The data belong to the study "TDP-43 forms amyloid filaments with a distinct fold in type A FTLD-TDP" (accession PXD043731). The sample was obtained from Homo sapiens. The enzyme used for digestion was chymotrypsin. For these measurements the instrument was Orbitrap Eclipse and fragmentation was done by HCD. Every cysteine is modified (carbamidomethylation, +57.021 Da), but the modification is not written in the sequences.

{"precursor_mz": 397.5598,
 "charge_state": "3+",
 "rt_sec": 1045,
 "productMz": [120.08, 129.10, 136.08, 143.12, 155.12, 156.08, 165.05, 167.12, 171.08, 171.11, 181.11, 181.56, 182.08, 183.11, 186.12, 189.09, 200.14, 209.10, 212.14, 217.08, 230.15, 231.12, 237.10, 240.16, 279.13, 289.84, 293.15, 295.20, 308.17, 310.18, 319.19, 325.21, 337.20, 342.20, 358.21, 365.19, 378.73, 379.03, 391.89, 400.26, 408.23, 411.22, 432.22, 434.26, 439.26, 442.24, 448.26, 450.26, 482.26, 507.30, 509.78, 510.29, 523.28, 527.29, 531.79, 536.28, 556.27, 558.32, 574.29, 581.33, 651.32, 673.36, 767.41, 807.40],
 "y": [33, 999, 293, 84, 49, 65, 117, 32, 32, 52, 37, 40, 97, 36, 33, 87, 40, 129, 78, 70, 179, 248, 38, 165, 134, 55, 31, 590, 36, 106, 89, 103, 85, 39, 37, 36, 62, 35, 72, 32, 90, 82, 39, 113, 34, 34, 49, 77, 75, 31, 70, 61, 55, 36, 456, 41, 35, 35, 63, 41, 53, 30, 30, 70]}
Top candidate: KVRGVDRTPY
Match probability: 0.99
Other candidates: none
Modifications: none
Error: +0.7 ppm
Backbone bonds with an ion: 7 of 9
Protein: Dihydropyrimidinase-related protein 5 (DPYSL5, Q9BPU6)
Protein's organism: Homo sapiens
Precursor neutral mass: 1189.658 Da
Labelled peaks: 182.08 y1 +Y, 279.13 y2 +P, 536.28 y4 +RT, 651.32 y5 +D, 807.40 y7 +GV, 482.26 y8(2+) +R, 531.79 y9(2+) +V, 448.26 b8-NH3(2+), 391.89 p-NH3(3+), 136.08 imm. Y
Probably mixed in: AKHAVSEGTKAVTKY, charge 4, m/z 398.22; its peaks: 200.14 b2, 310.18 y2, 337.20 b3, 408.23 b4, 411.22 y3, 507.30 b5, 581.33 y5